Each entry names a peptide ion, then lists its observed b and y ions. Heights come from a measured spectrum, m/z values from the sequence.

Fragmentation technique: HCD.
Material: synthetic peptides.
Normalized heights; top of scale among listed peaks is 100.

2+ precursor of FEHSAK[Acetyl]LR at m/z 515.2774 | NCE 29
175.119 9 y1
277.118 5 b2
288.203 3 y2
377.222 100 y6++
414.177 13 b3
441.743 10 y7++
458.309 6 y3
501.209 1 b4
529.346 15 y4
616.378 49 y5
753.437 21 y6
882.479 2 y7

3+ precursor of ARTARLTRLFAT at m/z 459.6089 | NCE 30
120.066 100 y1
191.103 14 y2
228.146 4 b2
278.669 41 b5++
304.182 3 y5++
329.193 3 b3
400.230 9 b4
411.248 13 y7++
463.786 9 b8++
520.328 6 b9++
524.817 12 y9++
575.341 72 y10++
593.862 6 b10++
629.381 6 b11++
708.404 10 y6
821.488 13 y7

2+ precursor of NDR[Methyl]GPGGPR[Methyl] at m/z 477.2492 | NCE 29
189.135 11 y1
230.077 3 b2
286.187 2 y2
343.209 3 y3
362.714 100 y7++
400.194 6 b3
457.215 3 b4
497.283 11 y5
554.305 36 y6
611.290 6 b6
668.311 17 b7
765.364 9 b8